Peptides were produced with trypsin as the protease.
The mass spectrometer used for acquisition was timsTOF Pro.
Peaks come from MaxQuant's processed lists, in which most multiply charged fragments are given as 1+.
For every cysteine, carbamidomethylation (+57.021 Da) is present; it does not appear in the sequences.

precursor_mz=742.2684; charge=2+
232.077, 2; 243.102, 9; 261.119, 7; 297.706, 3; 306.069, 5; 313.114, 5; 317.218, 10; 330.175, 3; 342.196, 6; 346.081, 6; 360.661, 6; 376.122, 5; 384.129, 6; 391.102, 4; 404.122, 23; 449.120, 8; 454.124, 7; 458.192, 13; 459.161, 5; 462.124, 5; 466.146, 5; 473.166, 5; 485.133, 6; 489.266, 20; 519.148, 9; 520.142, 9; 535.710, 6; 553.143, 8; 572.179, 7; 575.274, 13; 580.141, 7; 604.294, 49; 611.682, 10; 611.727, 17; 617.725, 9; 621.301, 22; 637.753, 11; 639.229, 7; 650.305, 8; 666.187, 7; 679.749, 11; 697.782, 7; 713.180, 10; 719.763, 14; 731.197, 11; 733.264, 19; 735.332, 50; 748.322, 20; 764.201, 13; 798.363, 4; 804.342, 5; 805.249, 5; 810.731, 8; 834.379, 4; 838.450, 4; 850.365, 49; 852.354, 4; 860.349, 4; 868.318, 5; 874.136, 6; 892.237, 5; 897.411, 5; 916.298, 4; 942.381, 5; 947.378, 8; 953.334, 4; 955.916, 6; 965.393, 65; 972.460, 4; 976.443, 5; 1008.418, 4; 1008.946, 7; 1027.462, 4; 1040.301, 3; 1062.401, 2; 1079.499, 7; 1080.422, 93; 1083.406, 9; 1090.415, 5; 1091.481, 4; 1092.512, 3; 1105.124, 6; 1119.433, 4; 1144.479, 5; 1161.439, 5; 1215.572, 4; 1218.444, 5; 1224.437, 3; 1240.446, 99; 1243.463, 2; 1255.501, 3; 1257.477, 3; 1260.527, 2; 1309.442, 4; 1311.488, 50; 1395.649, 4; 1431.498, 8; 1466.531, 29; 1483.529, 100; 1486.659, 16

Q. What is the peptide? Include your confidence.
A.
  GDACDDDMDGDGIK: 0.99

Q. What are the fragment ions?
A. int(AC) 232.077 | y(3) 317.218 | b(4) 404.122 | y(5) 489.266 | b(5) 519.148 | y(6) 604.294 | y(11)-H2O++ 611.727 | b(7)-H2O 731.197 | prec-H2O++ 733.264 | y(7) 735.332 | y(8) 850.365 | y(9)-H2O 947.378 | y(9) 965.393 | y(10)-H2O 1062.401 | y(10) 1080.422 | y(11) 1240.446 | y(12) 1311.488 | prec 1483.529

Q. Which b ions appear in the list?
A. b4 and b5.

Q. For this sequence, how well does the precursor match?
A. -1.1 ppm, based on a calculated m/z of 742.2692.

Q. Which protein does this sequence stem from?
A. Thrombospondin-4 (THBS4, P35443), residues 563 to 576.

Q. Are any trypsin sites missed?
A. The peptide contains none.